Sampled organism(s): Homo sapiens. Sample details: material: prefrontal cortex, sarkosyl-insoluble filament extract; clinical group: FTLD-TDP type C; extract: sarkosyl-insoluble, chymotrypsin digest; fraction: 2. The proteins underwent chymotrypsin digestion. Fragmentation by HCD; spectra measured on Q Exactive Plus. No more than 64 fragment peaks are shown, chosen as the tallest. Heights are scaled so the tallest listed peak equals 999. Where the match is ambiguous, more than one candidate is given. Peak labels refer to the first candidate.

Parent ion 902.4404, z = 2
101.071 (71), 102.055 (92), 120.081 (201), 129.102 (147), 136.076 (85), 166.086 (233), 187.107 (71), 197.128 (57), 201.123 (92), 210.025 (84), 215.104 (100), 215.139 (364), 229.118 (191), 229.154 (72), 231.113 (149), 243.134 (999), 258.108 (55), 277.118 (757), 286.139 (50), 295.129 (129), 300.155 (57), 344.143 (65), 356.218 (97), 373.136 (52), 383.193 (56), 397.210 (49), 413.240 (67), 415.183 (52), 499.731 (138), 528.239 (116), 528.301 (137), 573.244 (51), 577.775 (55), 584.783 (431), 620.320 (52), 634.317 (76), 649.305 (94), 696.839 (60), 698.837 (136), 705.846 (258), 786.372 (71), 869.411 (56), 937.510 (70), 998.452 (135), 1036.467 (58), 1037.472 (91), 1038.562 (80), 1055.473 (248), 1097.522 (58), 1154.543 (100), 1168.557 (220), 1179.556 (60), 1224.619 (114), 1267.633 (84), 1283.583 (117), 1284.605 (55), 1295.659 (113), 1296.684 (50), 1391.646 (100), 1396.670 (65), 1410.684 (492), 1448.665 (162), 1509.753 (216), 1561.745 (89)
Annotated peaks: 166.086: y1 +F | 295.129: y2 +E | 1179.556: y11 | 1391.646: y13 +PD | 1448.665: y14 +G | 1561.745: y15 +I | 243.134: b2 +IE | 356.218: b3 +I | 413.240: b4 +G | 937.510: b9 | 1038.562: b10 +T | 1224.619: b12 +GE | 1295.659: b13 +A | 1410.684: b14 +D | 705.846: b14++ | 1509.753: b15 +V | 277.118: y2-H2O | 696.839: b14-H2O++ | 215.139: a2 | 187.107: int. DV-CO | 201.123: int. VT | 215.104: int. DV | 229.118: int. VE | 258.108: int. GEA | 286.139: int. ADV | 300.155: int. EIG | 344.143: int. DVE | 373.136: int. GEAD | 383.193: int. IGPD | 397.210: int. EIGP | 415.183: int. EADV | 102.055: immonium E | 120.081: immonium F
Rank 1: IEIGPDGRVTGEADVEF
Match confidence: very high, 99%
Chemical formula: C78H122N20O29
Calculated mass: 1802.8687 Da
Error: -1.3 ppm
Cleavages seen: 11 of 16
Measured neutral mass: 1802.866 Da
Cleavage: one end was not made by the enzyme